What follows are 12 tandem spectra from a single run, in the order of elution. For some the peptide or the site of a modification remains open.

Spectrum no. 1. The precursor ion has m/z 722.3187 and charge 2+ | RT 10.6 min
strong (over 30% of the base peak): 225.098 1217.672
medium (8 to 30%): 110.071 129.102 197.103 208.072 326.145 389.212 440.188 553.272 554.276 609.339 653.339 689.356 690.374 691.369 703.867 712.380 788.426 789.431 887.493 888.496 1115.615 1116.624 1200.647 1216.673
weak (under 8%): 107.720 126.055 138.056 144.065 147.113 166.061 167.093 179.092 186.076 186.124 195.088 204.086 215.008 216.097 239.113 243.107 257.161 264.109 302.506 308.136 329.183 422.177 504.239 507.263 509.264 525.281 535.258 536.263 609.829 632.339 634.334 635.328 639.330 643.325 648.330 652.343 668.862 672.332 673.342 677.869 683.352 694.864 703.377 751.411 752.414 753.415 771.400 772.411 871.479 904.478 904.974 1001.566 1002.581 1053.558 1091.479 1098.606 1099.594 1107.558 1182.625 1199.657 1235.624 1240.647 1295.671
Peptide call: HSQSQSVPEC(+57.02)ER
Conf.: 85%
Close rivals: none in contention
Monoisotopic mass: 1442.6208 Da
Neutral mass: 1442.623 Da
Order not shown by the fragments: H1-S2, Q5-R12
Interpreted peaks: 110.071 -> immonium H, 197.103 -> a2, 225.098 -> b2, 422.177 -> b4-H2O, 440.188 -> b4, 1091.479 -> y9

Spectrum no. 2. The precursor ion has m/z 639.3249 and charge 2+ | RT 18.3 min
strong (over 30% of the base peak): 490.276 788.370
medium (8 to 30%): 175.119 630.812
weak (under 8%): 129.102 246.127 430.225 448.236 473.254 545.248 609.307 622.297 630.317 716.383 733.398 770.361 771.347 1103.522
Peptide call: C(+57.02)LRDKDPAFR
Conf.: 90%
Close rivals: none in contention
Monoisotopic mass: 1276.6346 Da
Neutral mass: 1276.635 Da
Order not shown by the fragments: C1-R3, K5-D6, P7-F9
Interpreted peaks: 175.119 -> y1, 246.127 -> a2, 430.225 -> b3, 473.254 -> y4-NH3, 490.276 -> y4, 545.248 -> b4, 630.317 -> prec-H2O++, 630.812 -> prec-NH3++, 733.398 -> y6, 770.361 -> b6-H2O, 771.347 -> b6-NH3, 788.370 -> b6, 1103.522 -> b9

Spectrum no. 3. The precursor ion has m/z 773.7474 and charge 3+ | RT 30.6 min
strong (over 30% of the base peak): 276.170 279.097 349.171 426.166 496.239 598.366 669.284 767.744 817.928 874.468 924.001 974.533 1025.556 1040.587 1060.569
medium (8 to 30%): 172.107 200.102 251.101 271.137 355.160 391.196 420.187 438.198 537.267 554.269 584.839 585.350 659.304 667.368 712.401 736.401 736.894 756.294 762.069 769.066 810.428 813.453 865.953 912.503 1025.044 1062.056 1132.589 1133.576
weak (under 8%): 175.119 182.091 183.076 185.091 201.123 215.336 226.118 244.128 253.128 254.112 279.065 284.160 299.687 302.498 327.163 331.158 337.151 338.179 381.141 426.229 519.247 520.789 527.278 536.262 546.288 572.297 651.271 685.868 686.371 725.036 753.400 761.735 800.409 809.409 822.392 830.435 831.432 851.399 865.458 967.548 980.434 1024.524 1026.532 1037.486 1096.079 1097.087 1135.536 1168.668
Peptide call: QAATTVIYTSDKGAVTNPPTRK
Conf.: 99%
Close rivals: none in contention
Monoisotopic mass: 2318.2230 Da
Neutral mass: 2318.220 Da
Order not shown by the fragments: S10-D11, G13-V15, P18-K22
Interpreted peaks: 172.107 -> a2, 182.091 -> b2-H2O, 183.076 -> b2-NH3, 200.102 -> b2, 201.123 -> internal-TV, 244.128 -> internal-DK, 253.128 -> b3-H2O, 254.112 -> b3-NH3, 271.137 -> b3, 299.687 -> y5++, 331.158 -> internal-SDK, 355.160 -> b4-NH3, 520.789 -> y10++, 572.297 -> b6, 584.839 -> y11++, 598.366 -> y5, 667.368 -> b7-H2O, 685.868 -> y13++, 686.371 -> y13++ iso1, 712.401 -> y6, 736.401 -> y14++, 767.744 -> prec-H2O+++, 809.409 -> y15-NH3++, 813.453 -> y7, 817.928 -> y15++, 830.435 -> b8-H2O, 831.432 -> b8-NH3, 865.458 -> y16-H2O++, 865.953 -> y16-NH3++, 874.468 -> y16++, 924.001 -> y17++, 974.533 -> y18++, 1025.044 -> y19++, 1040.587 -> y10, 1060.569 -> y20++, 1096.079 -> y21++, 1168.668 -> y11

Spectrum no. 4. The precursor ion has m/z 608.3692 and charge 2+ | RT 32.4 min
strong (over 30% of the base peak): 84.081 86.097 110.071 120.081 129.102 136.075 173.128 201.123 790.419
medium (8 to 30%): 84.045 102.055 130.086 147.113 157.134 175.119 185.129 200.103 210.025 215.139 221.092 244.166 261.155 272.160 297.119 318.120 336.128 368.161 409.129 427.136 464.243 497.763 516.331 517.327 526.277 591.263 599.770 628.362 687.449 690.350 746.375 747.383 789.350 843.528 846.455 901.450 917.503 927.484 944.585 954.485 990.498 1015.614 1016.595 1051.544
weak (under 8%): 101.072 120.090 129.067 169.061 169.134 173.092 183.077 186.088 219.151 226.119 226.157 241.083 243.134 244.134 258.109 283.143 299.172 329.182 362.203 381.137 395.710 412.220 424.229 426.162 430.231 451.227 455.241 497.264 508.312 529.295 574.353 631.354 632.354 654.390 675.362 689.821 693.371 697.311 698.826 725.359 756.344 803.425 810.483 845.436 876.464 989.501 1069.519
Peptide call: SLATGVLTTKPK
Conf.: 99%
Close rivals: none in contention
Monoisotopic mass: 1214.7234 Da
Neutral mass: 1214.724 Da
Order not shown by the fragments: S1-L2, T8-K10
Interpreted peaks: 84.081 -> immonium K-NH3, 86.097 -> immonium L/I, 129.102 -> y1-H2O, 130.086 -> y1-NH3, 147.113 -> y1, 173.128 -> a2, 201.123 -> b2, 226.157 -> y2-H2O, 244.166 -> y2, 272.160 -> b3, 412.220 -> b5-H2O, 430.231 -> b5, 508.312 -> y10++, 529.295 -> b6, 574.353 -> y5, 687.449 -> y6, 843.528 -> y8, 944.585 -> y9, 1015.614 -> y10

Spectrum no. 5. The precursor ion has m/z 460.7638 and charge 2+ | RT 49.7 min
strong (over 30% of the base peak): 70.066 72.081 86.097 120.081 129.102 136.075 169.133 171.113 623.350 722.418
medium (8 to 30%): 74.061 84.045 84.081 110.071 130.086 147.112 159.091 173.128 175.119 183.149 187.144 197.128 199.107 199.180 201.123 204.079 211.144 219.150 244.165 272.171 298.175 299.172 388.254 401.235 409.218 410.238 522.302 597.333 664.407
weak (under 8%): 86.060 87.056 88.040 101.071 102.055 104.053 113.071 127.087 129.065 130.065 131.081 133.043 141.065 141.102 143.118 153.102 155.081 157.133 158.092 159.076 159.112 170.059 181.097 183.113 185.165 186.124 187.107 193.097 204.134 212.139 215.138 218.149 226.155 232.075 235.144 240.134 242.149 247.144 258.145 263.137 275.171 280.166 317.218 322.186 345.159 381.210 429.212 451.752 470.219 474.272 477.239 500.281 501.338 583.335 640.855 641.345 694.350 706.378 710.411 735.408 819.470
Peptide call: TPVTISFR
Conf.: 99%
Close rivals: none in contention
Monoisotopic mass: 919.5127 Da
Neutral mass: 919.513 Da
Order not shown by the fragments: none
Interpreted peaks: 70.066 -> immonium P, 72.081 -> immonium V, 74.061 -> a1, 86.097 -> immonium L/I, 120.081 -> immonium F, 158.092 -> y1-NH3, 169.133 -> internal-PV-CO, 171.113 -> a2, 173.128 -> internal-VT-CO, 175.119 -> y1, 181.097 -> b2-H2O, 183.113 -> internal-VT-H2O, 187.144 -> internal-TI-CO, 197.128 -> internal-PV, 199.107 -> b2, 201.123 -> internal-VT, 215.138 -> internal-TI, 280.166 -> b3-H2O, 298.175 -> b3, 322.186 -> y2, 381.210 -> b4-H2O, 401.235 -> y7-H2O++, 409.218 -> y3, 410.238 -> y7++, 451.752 -> prec-H2O++, 522.302 -> y4, 623.350 -> y5, 722.418 -> y6, 819.470 -> y7

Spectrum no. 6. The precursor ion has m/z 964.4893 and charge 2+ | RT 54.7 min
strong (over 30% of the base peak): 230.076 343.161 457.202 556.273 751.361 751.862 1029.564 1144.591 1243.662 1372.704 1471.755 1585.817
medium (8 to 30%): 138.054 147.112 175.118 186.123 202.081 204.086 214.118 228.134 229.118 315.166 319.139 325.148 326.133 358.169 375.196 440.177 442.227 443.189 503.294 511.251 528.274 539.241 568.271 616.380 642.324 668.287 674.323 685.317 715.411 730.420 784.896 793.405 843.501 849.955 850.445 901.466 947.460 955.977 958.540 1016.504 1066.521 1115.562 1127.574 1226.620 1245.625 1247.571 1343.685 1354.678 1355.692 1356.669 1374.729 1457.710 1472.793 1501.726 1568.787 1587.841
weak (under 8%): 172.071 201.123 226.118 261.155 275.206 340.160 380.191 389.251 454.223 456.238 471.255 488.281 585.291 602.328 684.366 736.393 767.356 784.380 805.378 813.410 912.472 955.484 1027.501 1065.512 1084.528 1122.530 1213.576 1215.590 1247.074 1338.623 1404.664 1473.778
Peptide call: not identified
Neutral mass: 1926.964 Da
Some peaks fit a peptide that may have been co-isolated: NDINVEVDADLNLNNKK [z=2] - 147.112 -> y1, 230.076 -> b2, 275.206 -> y2, 343.161 -> b3, 389.251 -> y3, 457.202 -> b4, 503.294 -> y4, 556.273 -> b5, 616.380 -> y5, 685.317 -> b6, 730.420 -> y6, 784.380 -> b7, 843.501 -> y7, 1029.564 -> y9, 1144.591 -> y10, 1243.662 -> y11, 1372.704 -> y12, 1585.817 -> y14

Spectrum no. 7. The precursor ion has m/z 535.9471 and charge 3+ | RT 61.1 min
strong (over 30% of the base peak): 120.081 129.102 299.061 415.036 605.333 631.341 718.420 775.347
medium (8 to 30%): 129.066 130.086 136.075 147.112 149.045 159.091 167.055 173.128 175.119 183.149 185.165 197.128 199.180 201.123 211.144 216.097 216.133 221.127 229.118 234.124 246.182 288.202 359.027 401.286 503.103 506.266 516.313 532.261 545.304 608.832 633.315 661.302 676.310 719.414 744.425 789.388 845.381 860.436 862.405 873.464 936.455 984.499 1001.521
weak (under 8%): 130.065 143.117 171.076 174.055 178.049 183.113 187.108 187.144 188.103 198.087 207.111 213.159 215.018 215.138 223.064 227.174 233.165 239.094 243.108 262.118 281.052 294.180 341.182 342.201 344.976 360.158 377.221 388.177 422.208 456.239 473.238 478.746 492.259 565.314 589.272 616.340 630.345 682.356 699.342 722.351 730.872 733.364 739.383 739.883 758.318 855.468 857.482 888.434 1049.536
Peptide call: GANFSKQELDDILR
Conf.: 99%
Close rivals: none in contention
Monoisotopic mass: 1604.8158 Da
Neutral mass: 1604.819 Da
Order not shown by the fragments: G1-A2
Interpreted peaks: 120.081 -> immonium F, 129.066 -> b2, 175.119 -> y1, 243.108 -> b3, 288.202 -> y2, 342.201 -> internal-DIL, 401.286 -> y3, 473.238 -> internal-SKQE, 492.259 -> y8-H2O++, 516.313 -> y4, 565.314 -> y9++, 608.832 -> y10++, 631.341 -> y5, 682.356 -> y11++, 730.872 -> y12-NH3++, 733.364 -> b7, 739.383 -> y12++, 739.883 -> y12++ iso1, 744.425 -> y6, 845.381 -> b8-NH3, 855.468 -> y7-H2O, 862.405 -> b8, 873.464 -> y7, 984.499 -> y8-NH3, 1001.521 -> y8
Likely interfering peptide: FRGGNENILVEMVK [z=3] - 147.112 -> y1, 246.182 -> y2, 377.221 -> y3, 506.266 -> y4, 532.261 -> b5, 605.333 -> y5, 661.302 -> b6, 718.420 -> y6, 775.347 -> b7, 888.434 -> b8

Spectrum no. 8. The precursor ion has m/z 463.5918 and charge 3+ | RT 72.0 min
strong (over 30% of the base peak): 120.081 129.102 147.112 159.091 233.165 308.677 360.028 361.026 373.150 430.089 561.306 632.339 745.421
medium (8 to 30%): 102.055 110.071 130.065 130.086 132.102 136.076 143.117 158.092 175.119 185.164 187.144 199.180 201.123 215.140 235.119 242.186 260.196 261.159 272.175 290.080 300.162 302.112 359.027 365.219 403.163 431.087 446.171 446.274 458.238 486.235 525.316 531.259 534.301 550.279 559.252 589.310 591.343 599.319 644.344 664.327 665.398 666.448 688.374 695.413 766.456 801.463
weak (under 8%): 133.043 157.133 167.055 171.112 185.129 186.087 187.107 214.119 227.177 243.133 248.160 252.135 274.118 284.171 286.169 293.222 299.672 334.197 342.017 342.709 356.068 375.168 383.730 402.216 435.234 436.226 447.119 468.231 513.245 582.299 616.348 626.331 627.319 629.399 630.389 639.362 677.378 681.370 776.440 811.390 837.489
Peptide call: LKC(+57.02)ELLADWIK
Conf.: 99%
Close rivals: none in contention
Monoisotopic mass: 1387.7534 Da
Neutral mass: 1387.754 Da
Order not shown by the fragments: L1-K2
Interpreted peaks: 102.055 -> immonium E, 129.102 -> y1-H2O, 130.086 -> y1-NH3, 133.043 -> immonium C(cam), 147.112 -> y1, 159.091 -> immonium W, 242.186 -> b2, 260.196 -> y2, 373.150 -> internal-ADW, 402.216 -> b3, 403.163 -> internal-C(+57.02)EL, 446.274 -> y3, 486.235 -> internal-LADW, 513.245 -> b4-H2O, 531.259 -> b4, 561.306 -> y4, 616.348 -> a5, 626.331 -> b5-H2O, 627.319 -> b5-NH3, 632.339 -> y5, 644.344 -> b5, 745.421 -> y6

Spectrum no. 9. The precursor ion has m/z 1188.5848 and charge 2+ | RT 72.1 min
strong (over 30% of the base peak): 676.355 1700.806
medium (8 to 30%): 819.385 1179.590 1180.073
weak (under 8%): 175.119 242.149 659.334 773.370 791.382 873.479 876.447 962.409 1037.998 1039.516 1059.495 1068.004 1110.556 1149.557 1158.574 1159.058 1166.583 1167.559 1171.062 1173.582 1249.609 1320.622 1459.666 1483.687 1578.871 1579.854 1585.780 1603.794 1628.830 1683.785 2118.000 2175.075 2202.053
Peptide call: LQPSALEHYATSMRDPAFWR
Conf.: 90%
Close rivals: none in contention
Monoisotopic mass: 2375.1481 Da
Neutral mass: 2375.155 Da
Order not shown by the fragments: L1-Q2, P3-E7, H8-Y9, T11-R14, P16-W19
Interpreted peaks: 175.119 -> y1, 242.149 -> b2, 659.334 -> y5-NH3, 676.355 -> y5, 773.370 -> y6-H2O, 791.382 -> y6, 819.385 -> y13++, 1039.516 -> b9, 1059.495 -> y18-NH3++, 1068.004 -> y18++, 1110.556 -> b10, 1180.073 -> prec-NH3++, 1320.622 -> y11-NH3, 1483.687 -> y12-NH3, 1585.780 -> b14, 1683.785 -> b15-NH3, 1700.806 -> b15, 2118.000 -> y18-NH3, 2202.053 -> b19

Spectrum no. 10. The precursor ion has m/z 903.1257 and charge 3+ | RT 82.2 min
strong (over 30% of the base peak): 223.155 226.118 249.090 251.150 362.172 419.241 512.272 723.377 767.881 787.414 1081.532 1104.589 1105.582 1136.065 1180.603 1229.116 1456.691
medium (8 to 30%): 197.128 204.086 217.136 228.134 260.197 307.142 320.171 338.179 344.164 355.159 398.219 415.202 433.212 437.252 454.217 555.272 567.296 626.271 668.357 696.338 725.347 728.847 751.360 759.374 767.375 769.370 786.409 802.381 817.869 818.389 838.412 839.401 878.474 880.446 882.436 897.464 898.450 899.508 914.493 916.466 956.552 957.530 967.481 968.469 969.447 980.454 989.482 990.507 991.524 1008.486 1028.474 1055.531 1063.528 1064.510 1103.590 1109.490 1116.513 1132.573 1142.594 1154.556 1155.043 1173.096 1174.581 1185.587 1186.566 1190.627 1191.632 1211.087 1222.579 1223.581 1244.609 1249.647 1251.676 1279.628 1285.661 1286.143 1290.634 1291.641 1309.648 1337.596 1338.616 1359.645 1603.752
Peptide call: HLSVPQLSEIFPDKFMDSQVFSR
Conf.: 99%
Close rivals: none in contention
Monoisotopic mass: 2706.3476 Da
Neutral mass: 2706.355 Da
Order not shown by the fragments: P5-E9, S18-R23
Interpreted peaks: 223.155 -> a2, 251.150 -> b2, 320.171 -> b3-H2O, 338.179 -> b3, 419.241 -> b4-H2O, 437.252 -> b4, 668.357 -> internal-PQLSEI, 723.377 -> y6, 728.847 -> y12++, 787.414 -> b14-H2O++, 802.381 -> y13++, 838.412 -> y7, 897.464 -> prec-NH3+++, 969.447 -> y8, 991.524 -> b9, 1104.589 -> b10, 1116.513 -> y9, 1136.065 -> y19++, 1185.587 -> y20++, 1229.116 -> y21++, 1244.609 -> y10, 1251.676 -> b11, 1285.661 -> y22++, 1359.645 -> y11, 1456.691 -> y12, 1603.752 -> y13

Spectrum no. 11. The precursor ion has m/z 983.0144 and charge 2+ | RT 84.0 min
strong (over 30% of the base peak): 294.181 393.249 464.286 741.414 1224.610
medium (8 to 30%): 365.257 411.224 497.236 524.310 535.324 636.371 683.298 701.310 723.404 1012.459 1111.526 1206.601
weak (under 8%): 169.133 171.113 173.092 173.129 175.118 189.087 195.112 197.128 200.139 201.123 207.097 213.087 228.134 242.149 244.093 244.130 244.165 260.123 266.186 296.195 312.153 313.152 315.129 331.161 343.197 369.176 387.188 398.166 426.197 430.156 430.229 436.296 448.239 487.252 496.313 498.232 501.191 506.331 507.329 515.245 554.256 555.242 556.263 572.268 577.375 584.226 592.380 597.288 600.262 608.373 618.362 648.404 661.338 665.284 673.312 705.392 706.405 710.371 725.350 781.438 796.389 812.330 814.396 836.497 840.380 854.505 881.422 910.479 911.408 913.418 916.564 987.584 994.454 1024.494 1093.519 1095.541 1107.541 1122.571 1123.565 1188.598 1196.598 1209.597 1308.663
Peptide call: TVADGAGEPDVVIPPVVAATS
Conf.: 99%
Close rivals: none in contention
Monoisotopic mass: 1964.0102 Da
Neutral mass: 1964.014 Da
Order not shown by the fragments: T1-V2, A3-D4, G5-A6, P9-V11, P14-V16, V17-A19, T20-S21
Interpreted peaks: 169.133 -> internal-PV-CO, 171.113 -> internal-VA, 173.092 -> internal-AT, 173.129 -> a2, 189.087 -> y2-H2O, 195.112 -> internal-PP, 197.128 -> internal-PV, 201.123 -> b2, 207.097 -> y2, 213.087 -> internal-PD, 242.149 -> internal-VAA, 244.093 -> internal-ADG, 244.130 -> internal-AAT, 244.165 -> a3, 260.123 -> y3-H2O, 294.181 -> internal-PPV, 296.195 -> internal-PVV, 312.153 -> internal-PDV, 315.129 -> internal-ADGA, 331.161 -> y4-H2O, 343.197 -> internal-VAAT, 369.176 -> b4-H2O, 387.188 -> b4, 393.249 -> internal-PPVV, 411.224 -> internal-PDVV, 426.197 -> b5-H2O, 430.229 -> y5-H2O, 448.239 -> y5, 464.286 -> internal-PPVVA, 487.252 -> a6, 497.236 -> b6-H2O, 515.245 -> b6, 524.310 -> internal-PDVVI, 535.324 -> internal-PPVVAA, 554.256 -> b7-H2O, 572.268 -> b7, 673.312 -> a8, 683.298 -> b8-H2O, 701.310 -> b8, 723.404 -> y8-H2O, 741.414 -> y8, 854.505 -> y9, 994.454 -> b11-H2O, 1012.459 -> b11, 1093.519 -> b12-H2O, 1111.526 -> b12, 1206.601 -> b13-H2O, 1224.610 -> b13

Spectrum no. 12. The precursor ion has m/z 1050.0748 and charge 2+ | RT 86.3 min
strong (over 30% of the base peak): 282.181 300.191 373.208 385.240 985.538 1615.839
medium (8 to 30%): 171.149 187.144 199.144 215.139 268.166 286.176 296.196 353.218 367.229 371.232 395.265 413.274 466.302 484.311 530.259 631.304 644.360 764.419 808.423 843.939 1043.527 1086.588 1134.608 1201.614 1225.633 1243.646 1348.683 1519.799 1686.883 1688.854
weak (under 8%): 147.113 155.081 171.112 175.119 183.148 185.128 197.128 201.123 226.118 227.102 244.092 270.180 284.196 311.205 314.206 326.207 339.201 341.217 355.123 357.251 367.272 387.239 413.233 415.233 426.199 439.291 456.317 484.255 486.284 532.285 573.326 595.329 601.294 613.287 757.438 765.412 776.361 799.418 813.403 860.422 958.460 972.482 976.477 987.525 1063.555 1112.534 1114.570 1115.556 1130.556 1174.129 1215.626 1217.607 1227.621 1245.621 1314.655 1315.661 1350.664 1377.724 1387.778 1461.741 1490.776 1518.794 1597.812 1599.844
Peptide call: VVTIAPGLFDTPMLASLPEK
Conf.: 99%
Close rivals: none in contention
Monoisotopic mass: 2098.1384 Da
Neutral mass: 2098.135 Da
Order not shown by the fragments: G7-L8, P12-M13, P18-E19
Interpreted peaks: 147.113 -> y1, 155.081 -> internal-PG, 171.112 -> internal-GL, 171.149 -> a2, 185.128 -> internal-IA, 187.144 -> internal-TI-CO, 197.128 -> internal-TI-H2O, 199.144 -> b2, 201.123 -> internal-VT, 215.139 -> internal-TI, 226.118 -> internal-APG, 227.102 -> internal-PE, 268.166 -> internal-PGL, 282.181 -> b3-H2O, 286.176 -> internal-TIA, 296.196 -> internal-VTI-H2O, 300.191 -> b3, 314.206 -> internal-VTI, 339.201 -> internal-IAPG, 373.208 -> y3, 395.265 -> b4-H2O, 413.274 -> b4, 415.233 -> internal-PGLF, 456.317 -> a5, 466.302 -> b5-H2O, 484.311 -> b5, 486.284 -> y4, 530.259 -> internal-PGLFD, 573.326 -> y5, 631.304 -> internal-PGLFDT, 644.360 -> y6, 757.438 -> y7, 799.418 -> y15-H2O++, 808.423 -> y15++, 843.939 -> y16++, 985.538 -> y9, 1086.588 -> y10, 1201.614 -> y11, 1348.683 -> y12, 1518.794 -> y14, 1519.799 -> y14 iso1, 1597.812 -> y15-H2O, 1615.839 -> y15, 1686.883 -> y16

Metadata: Species of origin: Nasonia vitripennis. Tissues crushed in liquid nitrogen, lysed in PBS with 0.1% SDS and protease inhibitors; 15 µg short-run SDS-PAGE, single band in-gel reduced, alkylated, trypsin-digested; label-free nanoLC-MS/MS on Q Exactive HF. Protease used: trypsin. Which instrument? Q Exactive HF.